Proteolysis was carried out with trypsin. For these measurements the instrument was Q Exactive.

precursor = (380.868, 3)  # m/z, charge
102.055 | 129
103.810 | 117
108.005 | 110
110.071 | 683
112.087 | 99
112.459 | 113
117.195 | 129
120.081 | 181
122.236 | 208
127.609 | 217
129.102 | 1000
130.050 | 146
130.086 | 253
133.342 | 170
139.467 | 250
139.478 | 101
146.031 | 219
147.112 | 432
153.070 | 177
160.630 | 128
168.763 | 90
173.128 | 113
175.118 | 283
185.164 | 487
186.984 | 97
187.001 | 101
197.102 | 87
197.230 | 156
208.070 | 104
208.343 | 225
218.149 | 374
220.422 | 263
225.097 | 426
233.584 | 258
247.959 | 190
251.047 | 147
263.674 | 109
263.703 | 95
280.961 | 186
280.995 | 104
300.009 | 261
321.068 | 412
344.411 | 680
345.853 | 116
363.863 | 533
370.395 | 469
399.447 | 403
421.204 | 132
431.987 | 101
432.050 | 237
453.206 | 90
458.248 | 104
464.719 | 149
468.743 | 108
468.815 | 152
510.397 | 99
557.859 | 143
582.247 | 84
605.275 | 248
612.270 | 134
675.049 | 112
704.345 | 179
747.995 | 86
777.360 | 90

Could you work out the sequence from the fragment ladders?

Converting the precursor at m/z 380.868 (3+) to neutral mass gives 1139.582 Da.

Stepping through the y ions from the C-terminus, beginning from water plus a proton (19.018):
y1 147.112: +128.094 = K
y2 218.149: +71.037 = A
y ion 605.275: +387.126 = residues left unassigned
y ion 704.345: +99.070 = V
Remainder from the last y ion to MH+: 436.24 = residues left unassigned

What the steps support is [436.24 Da]V[387.126 Da]AK; they leave the rest open.

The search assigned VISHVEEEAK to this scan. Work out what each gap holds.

VISH accounts for the 436.24 gap (calc. 436.243).
EEE accounts for the 387.126 gap (calc. 387.128).
Its calculated mass is 1139.582 Da, and the precursor gives 1139.582.

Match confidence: 99%
Assigned peaks:
- 102.055: imm(E)
- 110.071: imm(H)
- 129.102: y1-H2O
- 130.086: y1-NH3
- 147.112: y1
- 185.164: a2
- 218.149: y2
- 421.204: y7^2+
- 453.206: internal-SHVE
- 464.719: y8^2+
- 605.275: y5
- 704.345: y6